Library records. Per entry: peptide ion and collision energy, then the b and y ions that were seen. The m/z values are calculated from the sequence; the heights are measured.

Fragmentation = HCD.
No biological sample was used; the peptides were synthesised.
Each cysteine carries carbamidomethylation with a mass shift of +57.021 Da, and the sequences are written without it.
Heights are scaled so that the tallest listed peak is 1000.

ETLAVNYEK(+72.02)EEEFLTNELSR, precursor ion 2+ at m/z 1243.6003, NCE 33
175.119: 912 [y1]
231.098: 473 [b2]
262.151: 283 [y2]
344.182: 632 [b3]
375.235: 390 [y3]
415.219: 804 [b4]
504.278: 543 [y4]
514.287: 107 [b5]
618.321: 368 [y5]
719.368: 976 [y6]
832.452: 786 [y7]
979.521: 807 [y8]
1108.563: 583 [y9]
1237.606: 818 [y10]
1366.649: 1000 [y11]
1566.765: 886 [y12]
1695.807: 477 [y13]
1858.870: 486 [y14]
1972.913: 533 [y15]

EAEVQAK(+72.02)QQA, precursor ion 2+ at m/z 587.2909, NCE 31
201.087: 1000 [b2]
218.114: 672 [y2]
330.130: 886 [b3]
346.172: 289 [y3]
414.709: 55 [b7++]
429.198: 161 [b4]
546.288: 286 [y4]
557.257: 198 [b5]
617.325: 33 [y5]
628.294: 408 [b6]
745.384: 18 [y6]
828.410: 115 [b7]
844.452: 45 [y7]
1084.527: 3 [b9]

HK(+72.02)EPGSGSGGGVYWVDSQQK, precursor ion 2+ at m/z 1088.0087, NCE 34
338.182: 1000 [b2]
467.225: 338 [b3]
490.262: 217 [y4]
605.289: 265 [y5]
605.299: 265 [y10++]
704.357: 197 [y6]
890.437: 104 [y7]
1053.500: 156 [y8]
1122.517: 179 [b12]
1285.581: 134 [b13]
1467.686: 105 [y14]
1708.792: 229 [y17]

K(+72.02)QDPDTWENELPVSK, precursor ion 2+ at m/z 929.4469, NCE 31
147.113: 845 [y1]
234.145: 407 [y2]
329.182: 857 [b2]
333.213: 169 [y3]
430.266: 805 [y4]
444.209: 1000 [b3]
541.262: 89 [b4]
543.350: 266 [y5]
656.289: 23 [b5]
672.393: 60 [y6]
714.818: 74 [b11++]
757.336: 231 [b6]
786.436: 19 [y7]
856.394: 20 [b14++]
915.478: 148 [y8]
1202.605: 81 [y10]
1315.544: 29 [b10]
1317.632: 57 [y11]
1414.685: 504 [y12]
1529.712: 138 [y13]
1624.749: 57 [b13]
1657.770: 14 [y14]